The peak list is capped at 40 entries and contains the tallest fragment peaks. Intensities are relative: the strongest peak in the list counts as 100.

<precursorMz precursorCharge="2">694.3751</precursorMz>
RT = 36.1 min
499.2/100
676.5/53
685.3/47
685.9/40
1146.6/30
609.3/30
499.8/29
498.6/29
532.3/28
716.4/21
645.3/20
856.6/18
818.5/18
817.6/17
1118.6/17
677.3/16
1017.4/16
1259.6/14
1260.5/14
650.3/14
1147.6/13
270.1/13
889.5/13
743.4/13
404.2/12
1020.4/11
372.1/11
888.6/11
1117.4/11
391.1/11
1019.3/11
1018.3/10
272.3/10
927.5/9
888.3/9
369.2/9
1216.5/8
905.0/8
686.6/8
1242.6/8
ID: KLEEATALQQTR (prob. 99%)
Theoretical neutral mass: 1386.7467 Da; Error: -8.0 ppm; Share of listed intensity explained: 38%; Backbone bonds with an ion: 9 of 11; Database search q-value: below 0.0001; Source protein: PDZ domain-containing protein (AB1Y20_016036, A0AB34K2R7); Position in protein: 644-655; Order taken from the database: Q10-R12
Fragment annotation: y_3 at 404.2 | y_4 at 532.3 | y_5 at 645.3 | p-H2O^2 at 685.3 | y_6 at 716.4 | b_7 at 743.4 | y_7 at 817.6 | b_8 at 856.6 | y_8 at 888.6 | y_9 at 1017.4 | y_9 M+1 at 1018.3 | y_10 at 1146.6 | y_10 M+1 at 1147.6 | y_11-NH3 at 1242.6 | y_11 at 1259.6 | y_11 M+1 at 1260.5

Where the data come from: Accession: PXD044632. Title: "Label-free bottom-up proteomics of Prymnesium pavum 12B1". Species sampled: Prymnesium parvum. The sample: strain: 12B1; material: lyophilized cell pellet; extract: tryptic peptides (urea/SDS lysate). The proteins underwent trypsin digestion. Which instrument and fragmentation? Orbitrap Fusion and CID. Fragment masses are of low resolution, good to about 0.5 m/z.